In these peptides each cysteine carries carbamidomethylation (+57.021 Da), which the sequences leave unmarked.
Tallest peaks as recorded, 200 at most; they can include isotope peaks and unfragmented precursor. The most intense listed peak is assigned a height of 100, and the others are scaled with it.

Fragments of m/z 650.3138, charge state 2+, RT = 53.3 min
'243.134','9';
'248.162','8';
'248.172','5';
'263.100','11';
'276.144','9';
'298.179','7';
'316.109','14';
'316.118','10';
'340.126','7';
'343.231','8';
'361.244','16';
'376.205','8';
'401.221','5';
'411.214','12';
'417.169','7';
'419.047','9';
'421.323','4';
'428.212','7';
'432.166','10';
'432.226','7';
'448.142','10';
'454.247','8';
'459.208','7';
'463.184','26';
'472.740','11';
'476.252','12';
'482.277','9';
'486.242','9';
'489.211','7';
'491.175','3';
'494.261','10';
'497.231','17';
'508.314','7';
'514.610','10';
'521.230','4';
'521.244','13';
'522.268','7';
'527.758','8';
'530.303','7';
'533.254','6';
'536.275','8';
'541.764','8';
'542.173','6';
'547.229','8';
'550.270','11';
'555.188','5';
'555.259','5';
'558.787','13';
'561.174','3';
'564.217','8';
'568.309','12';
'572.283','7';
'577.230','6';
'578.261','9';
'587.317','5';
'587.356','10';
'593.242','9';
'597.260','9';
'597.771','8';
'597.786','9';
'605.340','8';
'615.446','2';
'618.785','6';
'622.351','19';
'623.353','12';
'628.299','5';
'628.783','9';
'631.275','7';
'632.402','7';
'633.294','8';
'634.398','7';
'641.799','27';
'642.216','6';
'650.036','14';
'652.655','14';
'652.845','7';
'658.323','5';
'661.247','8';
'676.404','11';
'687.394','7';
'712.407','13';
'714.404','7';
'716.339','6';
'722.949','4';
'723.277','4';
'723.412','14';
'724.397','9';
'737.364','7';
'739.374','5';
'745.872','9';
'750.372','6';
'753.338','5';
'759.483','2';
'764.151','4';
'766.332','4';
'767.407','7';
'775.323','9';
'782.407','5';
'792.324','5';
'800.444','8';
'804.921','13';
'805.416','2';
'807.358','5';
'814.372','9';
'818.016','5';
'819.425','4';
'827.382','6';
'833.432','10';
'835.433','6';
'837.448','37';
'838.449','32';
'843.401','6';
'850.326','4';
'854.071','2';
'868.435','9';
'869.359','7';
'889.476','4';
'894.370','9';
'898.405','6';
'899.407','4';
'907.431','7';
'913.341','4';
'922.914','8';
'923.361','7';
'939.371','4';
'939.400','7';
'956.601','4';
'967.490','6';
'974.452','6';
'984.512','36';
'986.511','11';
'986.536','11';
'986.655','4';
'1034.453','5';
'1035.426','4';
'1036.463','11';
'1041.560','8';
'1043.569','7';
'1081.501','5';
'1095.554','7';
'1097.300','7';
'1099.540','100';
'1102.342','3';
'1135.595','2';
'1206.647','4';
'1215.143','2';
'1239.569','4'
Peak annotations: y9 (1099.540), y7 (837.448), y8 (984.512), y7+i (838.449), precursor-NH3²⁺ (641.799), b4 (463.184), y5 (622.351), y3 (361.244), y6 (723.412), y5+i (623.353), internal TNFI (476.252), y9²⁺ (550.270), b3 (316.118), y9-NH3²⁺ (541.764), y5-NH3 (605.340), y2 (248.162), y3-H2O (343.231), b6-NH3 (661.247), y4 (508.314), b8 (939.400), b5 (577.230), y8-NH3 (967.490), b7 (792.324), b9-H2O (1034.453), y7-H2O (819.425), b9-NH3 (1035.426)
Match: AEDFNTNFITK
ID confidence: very high
Formula: C58H86N14O20 | Calculated mass: 1298.6143 Da | Share of listed intensity explained: 33% | Protein match: adenosine deaminase (Fjoh_3493, A5FE69) | Residues: 216-226 | Observed mass: 1298.613 Da

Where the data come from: Derived from Flavobacterium johnsoniae. Experimental condition: medium: CYE medium. Protease used: trypsin. The peptides were measured on timsTOF Pro.